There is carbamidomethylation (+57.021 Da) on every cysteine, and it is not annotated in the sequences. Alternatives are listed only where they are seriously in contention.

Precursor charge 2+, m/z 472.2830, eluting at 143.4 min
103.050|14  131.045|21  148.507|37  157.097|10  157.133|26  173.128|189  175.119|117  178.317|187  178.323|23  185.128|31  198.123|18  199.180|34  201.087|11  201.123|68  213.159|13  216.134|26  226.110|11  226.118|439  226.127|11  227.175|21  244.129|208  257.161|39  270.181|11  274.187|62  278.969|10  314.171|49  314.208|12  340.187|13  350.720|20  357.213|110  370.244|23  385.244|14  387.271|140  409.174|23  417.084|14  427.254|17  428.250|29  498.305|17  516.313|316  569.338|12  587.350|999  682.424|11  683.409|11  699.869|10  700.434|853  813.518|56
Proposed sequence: (carb)-SILAELVR 0.85
Modifications: carbamylation on the N-terminus
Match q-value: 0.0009
What each peak is: 175.119 y1 | 274.187 y2 | 387.271 y3 | 516.313 y4 | 587.350 y5 | 700.434 y6 | 350.720 y6^2 | 813.518 y7 | 131.045 b1 | 244.129 b2 | 357.213 b3 | 428.250 b4 | 257.161 y2-NH3 | 370.244 y3-NH3 | 498.305 y4-H2O | 569.338 y5-H2O | 682.424 y6-H2O | 683.409 y6-NH3 | 226.118 b2-H2O | 103.050 a1 | 216.134 a2 | 157.133 internal-LA-CO | 185.128 internal-LA | 199.180 internal-IL-CO | 201.087 internal-AE | 213.159 internal-LV | 227.175 internal-IL | 314.171 internal-LAE | 427.254 internal-ILAE

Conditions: The sample: organism: Homo sapiens; method: Orbitrap Fusion Lumos, trypsin digest, EThcD. For digestion, trypsin was used. The spectra were recorded with HCD fragmentation.